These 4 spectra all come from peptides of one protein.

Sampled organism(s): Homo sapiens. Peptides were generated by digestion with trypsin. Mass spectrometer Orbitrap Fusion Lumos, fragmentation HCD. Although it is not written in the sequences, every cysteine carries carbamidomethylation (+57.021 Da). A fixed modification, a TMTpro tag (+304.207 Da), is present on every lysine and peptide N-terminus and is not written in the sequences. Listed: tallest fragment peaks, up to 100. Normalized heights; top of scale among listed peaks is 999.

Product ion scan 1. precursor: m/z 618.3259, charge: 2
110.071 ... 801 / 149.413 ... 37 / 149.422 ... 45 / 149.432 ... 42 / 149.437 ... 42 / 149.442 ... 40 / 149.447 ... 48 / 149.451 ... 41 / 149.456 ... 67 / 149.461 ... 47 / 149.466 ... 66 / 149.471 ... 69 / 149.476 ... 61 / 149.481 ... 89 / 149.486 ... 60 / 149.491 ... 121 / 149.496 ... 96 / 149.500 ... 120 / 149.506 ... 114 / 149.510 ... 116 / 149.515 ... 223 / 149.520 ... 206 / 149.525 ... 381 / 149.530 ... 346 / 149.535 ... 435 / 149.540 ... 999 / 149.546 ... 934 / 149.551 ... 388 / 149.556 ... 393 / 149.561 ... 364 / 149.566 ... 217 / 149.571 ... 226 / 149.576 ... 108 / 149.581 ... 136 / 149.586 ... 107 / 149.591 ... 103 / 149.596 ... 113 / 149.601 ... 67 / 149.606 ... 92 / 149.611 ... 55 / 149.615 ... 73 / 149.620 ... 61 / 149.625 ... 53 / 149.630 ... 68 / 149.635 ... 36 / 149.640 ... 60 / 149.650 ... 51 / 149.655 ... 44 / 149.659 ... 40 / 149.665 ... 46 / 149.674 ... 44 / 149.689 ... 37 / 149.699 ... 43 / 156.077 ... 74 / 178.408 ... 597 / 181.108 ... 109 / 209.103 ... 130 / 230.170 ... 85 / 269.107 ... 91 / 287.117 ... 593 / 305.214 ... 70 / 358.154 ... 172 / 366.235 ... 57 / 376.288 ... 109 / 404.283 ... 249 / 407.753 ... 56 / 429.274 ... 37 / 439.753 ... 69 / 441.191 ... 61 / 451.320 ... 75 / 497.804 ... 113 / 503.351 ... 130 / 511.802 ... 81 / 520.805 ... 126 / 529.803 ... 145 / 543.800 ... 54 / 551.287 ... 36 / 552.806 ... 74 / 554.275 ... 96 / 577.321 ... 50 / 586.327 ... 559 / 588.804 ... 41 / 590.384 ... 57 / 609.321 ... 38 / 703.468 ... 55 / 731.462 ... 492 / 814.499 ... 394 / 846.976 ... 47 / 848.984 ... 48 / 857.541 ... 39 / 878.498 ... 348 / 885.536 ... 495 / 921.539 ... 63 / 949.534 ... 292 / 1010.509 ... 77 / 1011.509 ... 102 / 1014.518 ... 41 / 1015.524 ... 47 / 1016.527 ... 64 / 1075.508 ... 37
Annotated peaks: 287.117 is y2 | 358.154 is y3 | 404.283 is b1 | 503.351 is b2 | 731.462 is b4 | 878.498 is b5 | 949.534 is b6 | 543.800 is b7²⁺ | 269.107 is y2-H2O | 441.191 is y4-CH4SO | 554.275 is y5-CH4SO | 814.499 is b5-CH4SO | 885.536 is b6-CH4SO | 376.288 is a1 | 590.384 is a3 | 703.468 is a4 | 921.539 is a6 | 586.327 is precursor-CH4SO²⁺ | 609.321 is precursor-H2O²⁺ | 110.071 is imm. H | 305.214 is whole tag
Putative peptide: VVDLM(ox)AHM
Probability correct: 99%

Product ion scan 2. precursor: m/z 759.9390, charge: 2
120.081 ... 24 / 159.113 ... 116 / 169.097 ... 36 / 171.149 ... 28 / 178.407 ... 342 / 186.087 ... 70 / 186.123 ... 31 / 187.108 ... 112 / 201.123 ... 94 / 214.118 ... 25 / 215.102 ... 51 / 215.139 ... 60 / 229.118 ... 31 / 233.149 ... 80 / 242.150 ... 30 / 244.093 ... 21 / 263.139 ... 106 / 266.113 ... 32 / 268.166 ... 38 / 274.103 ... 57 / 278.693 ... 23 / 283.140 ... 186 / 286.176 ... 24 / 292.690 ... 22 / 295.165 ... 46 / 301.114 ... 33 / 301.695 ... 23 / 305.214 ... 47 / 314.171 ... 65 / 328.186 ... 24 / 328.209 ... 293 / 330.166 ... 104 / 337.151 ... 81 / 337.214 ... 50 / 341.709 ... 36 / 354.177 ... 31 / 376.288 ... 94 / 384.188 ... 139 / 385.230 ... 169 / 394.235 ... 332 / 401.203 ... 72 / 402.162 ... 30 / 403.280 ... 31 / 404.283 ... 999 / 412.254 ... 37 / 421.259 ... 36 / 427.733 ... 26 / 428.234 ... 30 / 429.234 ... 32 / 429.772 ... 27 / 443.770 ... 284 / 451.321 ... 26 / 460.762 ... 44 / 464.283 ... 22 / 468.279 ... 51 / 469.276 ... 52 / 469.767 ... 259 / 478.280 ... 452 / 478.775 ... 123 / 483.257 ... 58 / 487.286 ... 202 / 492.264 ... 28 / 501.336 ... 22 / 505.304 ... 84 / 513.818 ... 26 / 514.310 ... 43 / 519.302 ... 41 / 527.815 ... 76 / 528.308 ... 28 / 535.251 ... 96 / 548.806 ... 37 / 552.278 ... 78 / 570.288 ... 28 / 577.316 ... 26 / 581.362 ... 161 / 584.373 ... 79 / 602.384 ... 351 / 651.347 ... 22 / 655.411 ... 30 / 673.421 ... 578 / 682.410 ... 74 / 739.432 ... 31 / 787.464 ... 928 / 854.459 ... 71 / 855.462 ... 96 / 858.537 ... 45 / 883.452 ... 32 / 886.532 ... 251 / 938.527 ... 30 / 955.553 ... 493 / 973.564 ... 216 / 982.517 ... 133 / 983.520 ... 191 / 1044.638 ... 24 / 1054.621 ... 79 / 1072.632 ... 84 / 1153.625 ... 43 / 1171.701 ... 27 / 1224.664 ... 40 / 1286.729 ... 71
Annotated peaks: 233.149 is y2 | 404.283 is b1 | 501.336 is b2 | 602.384 is b3 | 673.421 is b4 | 787.464 is b5 | 886.532 is b6 | 973.564 is b7 | 1072.632 is b8 | 1171.701 is b9 | 1286.729 is b10 | 215.139 is y2-H2O | 330.166 is y3-H2O | 429.234 is y4-H2O | 528.308 is y5-H2O | 584.373 is b3-H2O | 655.411 is b4-H2O | 955.553 is b7-H2O | 1054.621 is b8-H2O | 376.288 is a1 | 858.537 is a6 | 1044.638 is a8 | 159.113 is int(VS-CO) | 169.097 is int(VS-H2O) | 186.087 is int(AN) | 186.123 is int(NV-CO) | 187.108 is int(VS) | 201.123 is int(DL-CO) | 214.118 is int(NV) | 215.102 is int(VD) | 229.118 is int(DL) | 268.166 is int(VSV-H2O) | 286.176 is int(VSV) | 314.171 is int(VVD) | 328.186 is int(VDL) | 384.188 is int(PTAN) | 401.203 is int(SVVD) | 483.257 is int(PTANV) | 570.288 is int(PTANVS) | 305.214 is whole tag
Putative peptide: VPTANVSVVDLT
Probability correct: 99%

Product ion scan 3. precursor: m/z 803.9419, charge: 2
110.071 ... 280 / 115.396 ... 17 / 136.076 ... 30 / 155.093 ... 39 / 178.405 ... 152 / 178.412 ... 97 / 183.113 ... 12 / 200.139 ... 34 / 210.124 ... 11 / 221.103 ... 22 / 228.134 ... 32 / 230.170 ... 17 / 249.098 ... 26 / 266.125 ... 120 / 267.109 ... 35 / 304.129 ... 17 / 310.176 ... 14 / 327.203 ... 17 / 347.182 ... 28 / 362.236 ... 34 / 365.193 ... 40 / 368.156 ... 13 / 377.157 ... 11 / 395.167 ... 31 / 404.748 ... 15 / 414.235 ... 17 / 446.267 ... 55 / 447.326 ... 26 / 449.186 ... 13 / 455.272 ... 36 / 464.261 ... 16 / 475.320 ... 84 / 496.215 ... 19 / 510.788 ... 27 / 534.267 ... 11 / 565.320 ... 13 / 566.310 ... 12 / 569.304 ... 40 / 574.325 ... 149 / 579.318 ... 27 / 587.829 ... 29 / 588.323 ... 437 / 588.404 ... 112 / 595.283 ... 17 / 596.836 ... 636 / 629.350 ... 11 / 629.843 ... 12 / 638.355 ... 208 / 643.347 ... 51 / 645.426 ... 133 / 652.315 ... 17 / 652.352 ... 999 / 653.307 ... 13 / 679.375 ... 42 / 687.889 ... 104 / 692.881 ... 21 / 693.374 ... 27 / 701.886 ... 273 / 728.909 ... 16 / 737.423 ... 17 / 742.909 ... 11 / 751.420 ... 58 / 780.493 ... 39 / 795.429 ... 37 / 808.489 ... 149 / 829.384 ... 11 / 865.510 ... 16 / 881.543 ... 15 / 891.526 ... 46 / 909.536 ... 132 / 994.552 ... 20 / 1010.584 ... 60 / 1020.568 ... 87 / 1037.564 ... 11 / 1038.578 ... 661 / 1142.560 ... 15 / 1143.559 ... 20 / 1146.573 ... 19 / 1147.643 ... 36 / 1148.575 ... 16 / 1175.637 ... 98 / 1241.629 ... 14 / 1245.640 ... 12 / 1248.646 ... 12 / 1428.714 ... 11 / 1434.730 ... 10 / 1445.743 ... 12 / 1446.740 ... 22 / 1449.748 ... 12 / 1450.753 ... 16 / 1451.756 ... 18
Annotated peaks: 569.304 is y5 | 1245.640 is y11 | 362.236 is b1 | 475.320 is b2 | 588.404 is b3 | 645.426 is b4 | 808.489 is b5 | 909.536 is b6 | 1038.578 is b7 | 1175.637 is b8 | 588.323 is b8²⁺ | 652.352 is b9²⁺ | 701.886 is b10²⁺ | 751.420 is b11²⁺ | 414.235 is y4-H2O | 891.526 is b6-H2O | 1020.568 is b7-H2O | 579.318 is b8-H2O²⁺ | 643.347 is b9-H2O²⁺ | 692.881 is b10-H2O²⁺ | 693.374 is b10-NH3²⁺ | 742.909 is b11-NH3²⁺ | 447.326 is a2 | 780.493 is a5 | 881.543 is a6 | 1010.584 is a7 | 1147.643 is a8 | 795.429 is precursor-NH3²⁺ | 200.139 is int(QV-CO) | 228.134 is int(QV) | 249.098 is int(EH-H2O) | 266.125 is int(HQ) | 267.109 is int(EH) | 327.203 is int(QVV) | 365.193 is int(HQV) | 368.156 is int(TEH) | 377.157 is int(EHQ-H2O) | 395.167 is int(EHQ) | 464.261 is int(HQVV) | 496.215 is int(TEHQ) | 110.071 is imm. H | 136.076 is imm. Y
Putative peptide: GILGYTEHQVVS
Probability correct: 99%

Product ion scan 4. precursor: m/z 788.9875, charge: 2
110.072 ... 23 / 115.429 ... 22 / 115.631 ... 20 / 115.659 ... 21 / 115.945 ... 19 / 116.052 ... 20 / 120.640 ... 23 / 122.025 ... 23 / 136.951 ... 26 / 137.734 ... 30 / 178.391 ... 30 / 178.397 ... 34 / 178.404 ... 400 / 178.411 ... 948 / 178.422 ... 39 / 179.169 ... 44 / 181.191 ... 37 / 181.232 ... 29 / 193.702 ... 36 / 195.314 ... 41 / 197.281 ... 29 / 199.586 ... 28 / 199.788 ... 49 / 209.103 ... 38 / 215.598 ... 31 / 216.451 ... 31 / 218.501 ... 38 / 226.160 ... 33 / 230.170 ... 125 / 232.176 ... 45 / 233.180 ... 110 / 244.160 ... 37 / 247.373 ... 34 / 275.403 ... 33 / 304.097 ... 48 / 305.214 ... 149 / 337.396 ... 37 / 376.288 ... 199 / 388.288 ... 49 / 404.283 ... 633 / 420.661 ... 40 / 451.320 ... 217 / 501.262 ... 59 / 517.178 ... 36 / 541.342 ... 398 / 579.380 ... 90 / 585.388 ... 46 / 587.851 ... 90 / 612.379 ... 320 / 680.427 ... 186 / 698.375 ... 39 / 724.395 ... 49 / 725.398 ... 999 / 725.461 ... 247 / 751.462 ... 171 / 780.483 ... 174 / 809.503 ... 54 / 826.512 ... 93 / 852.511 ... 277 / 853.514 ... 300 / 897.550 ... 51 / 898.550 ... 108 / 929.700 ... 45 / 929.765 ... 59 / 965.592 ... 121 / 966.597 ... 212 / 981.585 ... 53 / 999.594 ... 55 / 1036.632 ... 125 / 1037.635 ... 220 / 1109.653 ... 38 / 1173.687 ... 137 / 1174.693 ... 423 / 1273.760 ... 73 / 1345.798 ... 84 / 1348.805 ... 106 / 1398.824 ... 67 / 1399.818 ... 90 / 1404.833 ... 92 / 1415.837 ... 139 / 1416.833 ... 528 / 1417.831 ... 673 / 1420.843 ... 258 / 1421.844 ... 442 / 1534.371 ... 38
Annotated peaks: 451.320 is y1 | 579.380 is y2 | 680.427 is y3 | 751.462 is y4 | 852.511 is y5 | 965.592 is y6 | 1036.632 is y7 | 1173.687 is y8 | 404.283 is b1 | 541.342 is b2 | 612.379 is b3 | 725.461 is b4 | 826.512 is b5 | 897.550 is b6 | 376.288 is a1 | 110.072 is imm. H | 305.214 is whole tag | 853.514 is y5 M+1
Putative peptide: VHAITATQK
Probability correct: 99%

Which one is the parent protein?
Glyceraldehyde-3-phosphate dehydrogenase (GAPDH, P04406).

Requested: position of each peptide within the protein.
VHAITATQK (178-186), VPTANVSVVDLT (235-246), GILGYTEHQVVS (272-283), VVDLMAHM (324-331).

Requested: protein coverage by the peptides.
In residues: 41 of 335, or 12%.